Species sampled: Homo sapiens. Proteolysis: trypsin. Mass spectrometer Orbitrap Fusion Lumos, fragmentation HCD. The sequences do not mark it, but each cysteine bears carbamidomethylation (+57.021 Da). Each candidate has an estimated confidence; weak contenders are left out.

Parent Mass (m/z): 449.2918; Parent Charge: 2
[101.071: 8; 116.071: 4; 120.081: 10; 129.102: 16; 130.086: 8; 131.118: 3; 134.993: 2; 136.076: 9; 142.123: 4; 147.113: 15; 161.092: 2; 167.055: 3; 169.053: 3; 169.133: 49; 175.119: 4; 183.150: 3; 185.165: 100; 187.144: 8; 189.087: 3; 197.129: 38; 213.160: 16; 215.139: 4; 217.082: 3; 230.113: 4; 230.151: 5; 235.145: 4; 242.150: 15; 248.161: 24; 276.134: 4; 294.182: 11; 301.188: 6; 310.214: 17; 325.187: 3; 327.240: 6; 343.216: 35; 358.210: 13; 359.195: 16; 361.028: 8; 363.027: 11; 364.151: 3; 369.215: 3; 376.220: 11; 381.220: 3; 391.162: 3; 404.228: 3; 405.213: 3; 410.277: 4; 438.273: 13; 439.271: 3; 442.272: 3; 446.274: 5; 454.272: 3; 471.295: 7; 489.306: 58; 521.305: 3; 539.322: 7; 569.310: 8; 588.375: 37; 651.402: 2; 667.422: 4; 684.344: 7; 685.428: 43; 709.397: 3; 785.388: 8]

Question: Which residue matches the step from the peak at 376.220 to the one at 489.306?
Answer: Peak-to-peak difference 113.086; matches leucine or isoleucine (L/I), residue mass 113.084.

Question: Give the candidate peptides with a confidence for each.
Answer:
* VIPVLQTK [99%]

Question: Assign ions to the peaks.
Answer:
mz,ion
185.165,a2
489.306,y4
169.133,int PV-CO
685.428,y6
197.129,int PV
588.375,y5
343.216,y6++
248.161,y2
310.214,b3
129.102,y1-H2O
213.160,b2
359.195,y3-NH3
147.113,y1
242.150,int LQ
438.273,int PVLQ
358.210,y3-H2O
376.220,y3
130.086,y1-NH3
101.071,imm. Q
471.295,y4-H2O
539.322,int PVLQT
230.151,y2-H2O
667.422,y6-H2O
230.113,int QT

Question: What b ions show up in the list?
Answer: b2 and b3.

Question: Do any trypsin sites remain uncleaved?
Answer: Zero missed sites.

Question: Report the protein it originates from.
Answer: S100P-binding protein (S100PBP, Q96BU1), residues 298 to 305.

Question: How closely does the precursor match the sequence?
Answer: Theoretical m/z = 449.2920, thus error = -0.5 ppm.